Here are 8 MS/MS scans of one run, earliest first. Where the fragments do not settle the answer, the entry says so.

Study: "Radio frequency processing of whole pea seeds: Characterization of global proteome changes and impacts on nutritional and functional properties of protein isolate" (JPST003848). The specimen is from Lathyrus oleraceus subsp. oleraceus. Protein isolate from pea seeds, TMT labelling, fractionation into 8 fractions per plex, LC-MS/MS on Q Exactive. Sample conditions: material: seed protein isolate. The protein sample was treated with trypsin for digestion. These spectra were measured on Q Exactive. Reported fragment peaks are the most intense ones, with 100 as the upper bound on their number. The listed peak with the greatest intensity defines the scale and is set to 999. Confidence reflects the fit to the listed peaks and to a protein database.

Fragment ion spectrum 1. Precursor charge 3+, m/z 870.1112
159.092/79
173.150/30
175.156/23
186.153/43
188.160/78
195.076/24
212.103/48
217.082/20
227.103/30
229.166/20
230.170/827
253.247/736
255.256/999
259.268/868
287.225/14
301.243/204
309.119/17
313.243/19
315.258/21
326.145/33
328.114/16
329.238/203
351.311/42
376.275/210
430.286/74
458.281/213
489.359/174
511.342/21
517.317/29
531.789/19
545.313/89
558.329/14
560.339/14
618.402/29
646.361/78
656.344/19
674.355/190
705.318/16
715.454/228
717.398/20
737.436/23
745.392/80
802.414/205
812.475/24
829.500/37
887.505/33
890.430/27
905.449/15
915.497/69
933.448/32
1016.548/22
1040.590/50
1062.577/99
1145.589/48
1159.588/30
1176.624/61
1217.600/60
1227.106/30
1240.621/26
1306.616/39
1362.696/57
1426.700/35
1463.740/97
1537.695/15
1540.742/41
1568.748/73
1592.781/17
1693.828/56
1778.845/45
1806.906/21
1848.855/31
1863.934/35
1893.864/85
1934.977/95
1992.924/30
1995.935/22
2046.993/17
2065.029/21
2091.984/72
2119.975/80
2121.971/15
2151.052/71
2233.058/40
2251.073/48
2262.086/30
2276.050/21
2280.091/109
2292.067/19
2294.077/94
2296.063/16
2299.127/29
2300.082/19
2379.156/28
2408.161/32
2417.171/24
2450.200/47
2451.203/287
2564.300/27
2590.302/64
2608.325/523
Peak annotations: -
Rank 1: unknown

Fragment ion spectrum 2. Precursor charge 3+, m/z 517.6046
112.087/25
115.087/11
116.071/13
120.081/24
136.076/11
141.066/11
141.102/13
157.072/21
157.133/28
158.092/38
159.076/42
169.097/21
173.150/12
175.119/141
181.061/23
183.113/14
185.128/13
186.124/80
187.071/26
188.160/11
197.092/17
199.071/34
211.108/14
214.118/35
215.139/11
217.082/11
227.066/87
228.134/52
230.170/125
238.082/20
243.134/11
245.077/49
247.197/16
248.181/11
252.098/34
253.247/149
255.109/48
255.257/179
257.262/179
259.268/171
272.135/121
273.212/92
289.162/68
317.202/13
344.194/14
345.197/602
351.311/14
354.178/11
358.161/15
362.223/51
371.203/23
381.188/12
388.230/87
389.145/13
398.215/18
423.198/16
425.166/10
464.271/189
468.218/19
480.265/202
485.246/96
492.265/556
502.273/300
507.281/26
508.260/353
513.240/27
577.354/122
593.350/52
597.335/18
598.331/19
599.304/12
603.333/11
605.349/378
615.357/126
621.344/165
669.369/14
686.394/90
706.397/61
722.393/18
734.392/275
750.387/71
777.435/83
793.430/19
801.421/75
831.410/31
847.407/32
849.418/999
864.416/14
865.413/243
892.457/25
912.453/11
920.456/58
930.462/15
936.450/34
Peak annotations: 175.119 (y1), 289.162 (y2), 388.230 (y3), 502.273 (y4), 615.357 (y5), 686.394 (y6), 801.421 (y7), 930.462 (y8), 345.197 (b1), 508.260 (b2), 621.344 (b3), 750.387 (b4), 865.413 (b5), 936.450 (b6), 158.092 (y1-NH3), 272.135 (y2-NH3), 371.203 (y3-NH3), 485.246 (y4-NH3), 598.331 (y5-NH3), 669.369 (y6-NH3), 912.453 (y8-H2O), 603.333 (b3-H2O), 847.407 (b5-H2O), 317.202 (a1), 480.265 (a2), 593.350 (a3), 722.393 (a4), 358.161 (internal LED), 112.087 (imm R-NH3), 136.076 (imm Y), 230.170 (whole tag)
Rank 1: (+229.16)-DYLEDALNVNR
Confidence in the match: likely

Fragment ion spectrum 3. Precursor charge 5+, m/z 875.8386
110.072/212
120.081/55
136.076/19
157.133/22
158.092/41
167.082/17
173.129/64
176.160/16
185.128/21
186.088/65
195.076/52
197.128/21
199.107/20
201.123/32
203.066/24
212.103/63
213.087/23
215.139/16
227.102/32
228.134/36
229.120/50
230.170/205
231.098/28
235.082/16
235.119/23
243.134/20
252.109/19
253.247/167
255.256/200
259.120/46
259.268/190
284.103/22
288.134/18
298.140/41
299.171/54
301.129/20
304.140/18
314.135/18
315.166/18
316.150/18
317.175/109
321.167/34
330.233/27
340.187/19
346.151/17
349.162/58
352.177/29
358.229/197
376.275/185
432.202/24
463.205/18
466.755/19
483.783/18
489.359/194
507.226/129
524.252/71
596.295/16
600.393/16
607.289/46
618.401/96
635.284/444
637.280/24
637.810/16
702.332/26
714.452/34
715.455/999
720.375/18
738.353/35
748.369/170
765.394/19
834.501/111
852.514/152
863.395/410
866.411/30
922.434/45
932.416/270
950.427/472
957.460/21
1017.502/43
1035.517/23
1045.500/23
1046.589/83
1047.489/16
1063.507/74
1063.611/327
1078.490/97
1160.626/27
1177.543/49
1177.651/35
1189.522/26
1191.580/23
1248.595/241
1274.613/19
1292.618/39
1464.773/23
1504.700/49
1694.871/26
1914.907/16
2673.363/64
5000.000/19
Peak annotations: 376.275 (y1), 489.359 (y2), 618.401 (y3), 715.455 (y4), 852.514 (y5), 483.783 (y6++), 1063.611 (y7), 1177.651 (y8), 1464.773 (y10), 1694.871 (y12), 2673.363 (y21), 358.229 (b1), 507.226 (b2), 635.284 (b3), 748.369 (b4), 863.395 (b5), 950.427 (b6), 1063.507 (b7), 1248.595 (b9), 600.393 (y3-H2O), 834.501 (y5-H2O), 1046.589 (y7-NH3), 1160.626 (y8-NH3), 932.416 (b6-H2O), 1045.500 (b7-H2O), 330.233 (a1), 607.289 (a3), 720.375 (a4), 922.434 (a6), 1035.517 (a7), 157.133 (internal AL-CO), 158.092 (internal NA-CO), 173.129 (internal SI-CO), 185.128 (internal AL), 186.088 (internal NA), 197.128 (internal LT-H2O), 199.107 (internal EP-CO), 201.123 (internal SI), 203.066 (internal DS), 212.103 (internal NP), 213.087 (internal PD), 215.139 (internal LT), 227.102 (internal EP), 228.134 (internal IN), 229.120 (internal LD), 231.098 (internal TE), 235.119 (internal HP), 243.134 (internal LE), 252.109 (internal NH), 288.134 (internal TW), 298.140 (internal LDS-H2O), 299.171 (internal INA), 301.129 (internal WN), 315.166 (internal SIN), 316.150 (internal LDS), 340.187 (internal LEP), 349.162 (internal PNH), 463.205 (internal NPNH), 110.072 (imm H), 230.170 (whole tag)
Rank 1: [+229.1629]-QC[+45.9877]QLDSINALEPDHRVESEAGLTETWNPNHPELK[+229.1629]
Confidence in the match: very likely

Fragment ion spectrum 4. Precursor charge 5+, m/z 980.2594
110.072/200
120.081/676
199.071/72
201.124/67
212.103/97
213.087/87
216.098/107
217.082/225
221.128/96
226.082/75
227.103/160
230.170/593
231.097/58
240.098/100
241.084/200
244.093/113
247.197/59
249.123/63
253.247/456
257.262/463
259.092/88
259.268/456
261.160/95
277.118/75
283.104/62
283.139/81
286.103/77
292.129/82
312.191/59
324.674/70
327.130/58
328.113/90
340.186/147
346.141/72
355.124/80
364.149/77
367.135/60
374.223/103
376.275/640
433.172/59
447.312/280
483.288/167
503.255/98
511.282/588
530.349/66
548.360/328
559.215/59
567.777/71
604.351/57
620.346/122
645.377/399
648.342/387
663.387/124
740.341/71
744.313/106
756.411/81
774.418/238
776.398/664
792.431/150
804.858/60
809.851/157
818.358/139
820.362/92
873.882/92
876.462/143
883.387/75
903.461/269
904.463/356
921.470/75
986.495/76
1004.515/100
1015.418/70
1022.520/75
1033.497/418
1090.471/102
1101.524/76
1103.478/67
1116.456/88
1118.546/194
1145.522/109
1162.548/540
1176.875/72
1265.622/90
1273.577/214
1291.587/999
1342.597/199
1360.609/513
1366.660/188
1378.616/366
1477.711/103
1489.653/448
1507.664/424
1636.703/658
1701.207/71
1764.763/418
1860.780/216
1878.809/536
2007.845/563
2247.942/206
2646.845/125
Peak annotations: -
Rank 1: no confident match

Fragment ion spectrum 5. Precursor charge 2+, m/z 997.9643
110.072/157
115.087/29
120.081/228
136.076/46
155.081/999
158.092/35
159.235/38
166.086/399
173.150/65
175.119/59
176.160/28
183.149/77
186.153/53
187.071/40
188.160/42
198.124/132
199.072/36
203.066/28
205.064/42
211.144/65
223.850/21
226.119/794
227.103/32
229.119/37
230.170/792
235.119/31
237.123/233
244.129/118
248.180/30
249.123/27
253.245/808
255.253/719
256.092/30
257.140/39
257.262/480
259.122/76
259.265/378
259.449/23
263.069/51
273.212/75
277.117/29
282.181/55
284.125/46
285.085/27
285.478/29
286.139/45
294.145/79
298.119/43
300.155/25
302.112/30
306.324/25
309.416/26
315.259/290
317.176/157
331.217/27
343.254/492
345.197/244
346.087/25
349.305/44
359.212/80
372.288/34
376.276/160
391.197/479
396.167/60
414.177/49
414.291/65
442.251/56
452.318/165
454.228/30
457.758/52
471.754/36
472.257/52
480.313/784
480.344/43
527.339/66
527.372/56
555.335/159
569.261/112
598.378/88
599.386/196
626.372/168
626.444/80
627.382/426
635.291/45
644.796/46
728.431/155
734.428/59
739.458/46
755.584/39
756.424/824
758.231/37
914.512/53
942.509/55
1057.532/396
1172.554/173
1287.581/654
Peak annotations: 166.086 (y1), 237.123 (y2), 294.145 (y3), 391.197 (y4), 343.254 (b1), 480.313 (b2), 627.382 (b3), 756.424 (b4), 942.509 (b5), 1057.532 (b6), 1172.554 (b7), 1287.581 (b8), 635.291 (b8-H2O++), 315.259 (a1), 452.318 (a2), 599.386 (a3), 728.431 (a4), 914.512 (a5), 226.119 (internal PGA), 346.087 (internal DDD), 396.167 (internal HFE-H2O), 414.177 (internal HFE), 110.072 (imm H), 120.081 (imm F), 230.170 (whole tag)
Rank 1: (+229.16)-IHFEWDDDM(+15.99)GIPGAF
Confidence in the match: near certain

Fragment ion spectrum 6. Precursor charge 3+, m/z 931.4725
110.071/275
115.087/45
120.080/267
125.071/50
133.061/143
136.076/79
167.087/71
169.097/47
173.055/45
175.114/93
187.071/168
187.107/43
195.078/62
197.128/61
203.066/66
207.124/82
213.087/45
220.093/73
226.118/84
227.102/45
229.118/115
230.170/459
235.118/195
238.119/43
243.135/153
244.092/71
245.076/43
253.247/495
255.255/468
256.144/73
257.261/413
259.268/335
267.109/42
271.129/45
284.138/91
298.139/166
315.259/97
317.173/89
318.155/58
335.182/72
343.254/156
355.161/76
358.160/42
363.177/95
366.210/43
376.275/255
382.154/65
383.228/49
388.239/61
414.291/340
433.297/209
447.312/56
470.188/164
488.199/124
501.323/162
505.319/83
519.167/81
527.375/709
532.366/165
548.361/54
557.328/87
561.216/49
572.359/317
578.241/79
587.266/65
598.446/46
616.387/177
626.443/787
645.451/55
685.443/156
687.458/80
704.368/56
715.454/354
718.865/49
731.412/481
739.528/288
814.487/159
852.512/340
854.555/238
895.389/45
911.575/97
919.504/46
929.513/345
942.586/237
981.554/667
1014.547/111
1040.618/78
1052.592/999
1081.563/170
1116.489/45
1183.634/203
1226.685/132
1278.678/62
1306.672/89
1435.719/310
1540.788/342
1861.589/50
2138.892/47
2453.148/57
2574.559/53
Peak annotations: 376.275 (y1), 505.319 (y2), 731.412 (y4), 366.210 (y4++), 1014.547 (y6), 388.239 (b2), 501.323 (b3), 572.359 (b4), 685.443 (b5), 814.487 (b6), 929.513 (b7), 230.170 (whole tag)
Rank 1: [+229.1629]-GTIALEDVSC[+45.9877]AGLDGTPWPEEK[+229.1629]
Confidence in the match: very likely

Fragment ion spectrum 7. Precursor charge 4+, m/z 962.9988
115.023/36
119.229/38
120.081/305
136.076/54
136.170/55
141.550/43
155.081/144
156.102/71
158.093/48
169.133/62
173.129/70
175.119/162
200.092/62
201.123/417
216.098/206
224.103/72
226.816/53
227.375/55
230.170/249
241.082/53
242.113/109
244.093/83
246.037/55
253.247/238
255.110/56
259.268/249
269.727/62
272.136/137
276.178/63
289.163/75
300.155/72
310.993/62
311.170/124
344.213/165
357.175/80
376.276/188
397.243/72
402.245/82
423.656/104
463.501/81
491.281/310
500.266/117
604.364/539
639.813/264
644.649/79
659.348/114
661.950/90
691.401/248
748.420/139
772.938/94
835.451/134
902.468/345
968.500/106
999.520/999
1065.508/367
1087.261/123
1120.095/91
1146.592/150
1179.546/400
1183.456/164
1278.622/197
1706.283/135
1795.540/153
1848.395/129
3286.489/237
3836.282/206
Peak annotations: 344.213 (b1), 491.281 (b2), 604.364 (b3), 691.401 (b4), 748.420 (b5), 835.451 (b6), 1065.508 (b8), 1179.546 (b9), 1278.622 (b10), 357.175 (y3-H2O), 224.103 (internal PGS-H2O), 242.113 (internal PGS), 311.170 (internal NPV), 120.081 (imm F), 230.170 (whole tag)
Rank 1: (+229.16)-NFLSGSDDNVISQIENPVK(+229.16)ELTFPGSVQEIN
Confidence in the match: very likely

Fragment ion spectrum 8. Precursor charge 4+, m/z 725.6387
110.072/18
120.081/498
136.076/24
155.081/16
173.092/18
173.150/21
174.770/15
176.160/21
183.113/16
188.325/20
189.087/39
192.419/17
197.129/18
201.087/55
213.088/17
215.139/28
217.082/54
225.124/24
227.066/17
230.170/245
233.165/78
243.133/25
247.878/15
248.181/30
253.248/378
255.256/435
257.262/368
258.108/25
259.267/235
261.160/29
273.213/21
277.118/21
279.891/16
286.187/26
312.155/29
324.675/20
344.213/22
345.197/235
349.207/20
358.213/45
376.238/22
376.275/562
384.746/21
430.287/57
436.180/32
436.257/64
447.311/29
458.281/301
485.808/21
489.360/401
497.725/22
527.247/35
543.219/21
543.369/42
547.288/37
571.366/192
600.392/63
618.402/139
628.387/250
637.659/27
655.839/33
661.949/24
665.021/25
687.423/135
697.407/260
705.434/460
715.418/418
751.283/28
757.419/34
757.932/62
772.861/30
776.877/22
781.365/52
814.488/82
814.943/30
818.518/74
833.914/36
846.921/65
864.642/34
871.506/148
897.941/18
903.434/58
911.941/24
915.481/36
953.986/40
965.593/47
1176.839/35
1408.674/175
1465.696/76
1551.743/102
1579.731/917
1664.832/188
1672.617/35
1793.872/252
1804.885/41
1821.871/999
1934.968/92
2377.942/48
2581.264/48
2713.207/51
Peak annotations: 376.275 (y1), 489.360 (y2), 618.402 (y3), 705.434 (y4), 818.518 (y5), 965.593 (y6), 345.197 (b1), 458.281 (b2), 571.366 (b3), 628.387 (b4), 715.418 (b5), 814.488 (b6), 871.506 (b7), 1408.674 (b12), 1465.696 (b13), 1579.731 (b14), 1821.871 (b16), 1934.968 (b17), 600.392 (y3-H2O), 687.423 (y4-H2O), 344.213 (y4-H2O++), 697.407 (b5-H2O), 430.287 (a2), 543.369 (a3), 1551.743 (a14), 1793.872 (a16), 173.092 (internal AE-CO), 189.087 (internal SE-CO), 201.087 (internal AE), 215.139 (internal IE-CO), 217.082 (internal SE), 225.124 (internal IE-H2O), 233.165 (internal LF-CO), 243.133 (internal IE), 261.160 (internal LF), 120.081 (imm F), 230.170 (whole tag)
Rank 1: (+229.16)-DILGSVGAEAEDGNIELFLSEIK(+229.16) and a sodium ion in place of a proton (+21.982 Da), position not fixed by the fragments
Confidence in the match: very likely